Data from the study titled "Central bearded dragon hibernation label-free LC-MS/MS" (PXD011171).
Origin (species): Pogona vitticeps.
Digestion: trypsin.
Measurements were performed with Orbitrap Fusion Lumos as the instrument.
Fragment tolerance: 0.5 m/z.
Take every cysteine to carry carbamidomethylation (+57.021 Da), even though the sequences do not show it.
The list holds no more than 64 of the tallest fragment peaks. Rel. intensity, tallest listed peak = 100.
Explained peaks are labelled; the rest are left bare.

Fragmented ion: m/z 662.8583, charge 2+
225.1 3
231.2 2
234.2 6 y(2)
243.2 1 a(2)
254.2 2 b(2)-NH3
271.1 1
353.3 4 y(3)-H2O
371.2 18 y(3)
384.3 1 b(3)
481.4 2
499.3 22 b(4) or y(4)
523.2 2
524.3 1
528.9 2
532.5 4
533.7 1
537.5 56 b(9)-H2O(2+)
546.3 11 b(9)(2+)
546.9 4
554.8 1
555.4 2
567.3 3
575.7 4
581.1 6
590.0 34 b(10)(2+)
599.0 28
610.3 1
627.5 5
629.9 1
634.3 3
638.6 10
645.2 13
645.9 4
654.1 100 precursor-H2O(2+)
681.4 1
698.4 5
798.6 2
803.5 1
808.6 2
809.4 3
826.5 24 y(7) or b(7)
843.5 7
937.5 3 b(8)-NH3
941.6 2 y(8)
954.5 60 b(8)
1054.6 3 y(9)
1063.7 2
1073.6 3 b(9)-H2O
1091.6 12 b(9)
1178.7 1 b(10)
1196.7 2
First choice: NRIDQAQKHSK, confident
PTMs: none
Formula: C54H93N21O18
Theoretical neutral mass: 1323.7007 Da
Matched intensity: 74%
Bonds covered: 5 of 10
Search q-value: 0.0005
From protein: Troponin T, fast skeletal muscle (TNNT3, A0ABM5FL80)
Protein positions: 216-226
Organism: Pogona vitticeps